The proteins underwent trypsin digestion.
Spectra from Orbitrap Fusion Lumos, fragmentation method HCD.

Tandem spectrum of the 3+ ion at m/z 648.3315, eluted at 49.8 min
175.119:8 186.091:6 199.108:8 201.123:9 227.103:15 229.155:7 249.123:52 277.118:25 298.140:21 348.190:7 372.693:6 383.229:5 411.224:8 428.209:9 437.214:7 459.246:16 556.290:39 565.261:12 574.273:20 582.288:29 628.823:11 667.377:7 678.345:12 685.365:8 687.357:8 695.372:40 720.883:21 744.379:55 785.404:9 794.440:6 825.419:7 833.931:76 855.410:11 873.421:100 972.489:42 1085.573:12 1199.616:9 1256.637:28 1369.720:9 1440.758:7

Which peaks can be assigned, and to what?
y1 +R = 175.119, y3 +FH = 459.246, y4 +D = 574.273, y5 +L = 687.357, y6 +G = 744.379, y6^2 = 372.693, y7 +E = 873.421, y7^2 = 437.214, y8 +V = 972.489, y9 +L = 1085.573, y11^2 +GN = 628.823, y12^2 +L = 685.365, y13 +A = 1440.758, y13^2 = 720.883, y14^2 +E = 785.404, y15^2 +P = 833.931, y15^3 = 556.290, b2 +FE = 277.118, y7-H2O = 855.410, y7-H2O^2 = 428.209, y15-NH3^2 = 825.419, a2 = 249.123, internal EP-CO = 199.108, internal EP = 227.103, internal PEA = 298.140, internal PEAL = 411.224, internal PEALGN = 582.288

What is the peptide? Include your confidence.
1. FEPEALGNLVEGLDFHR, probability 0.90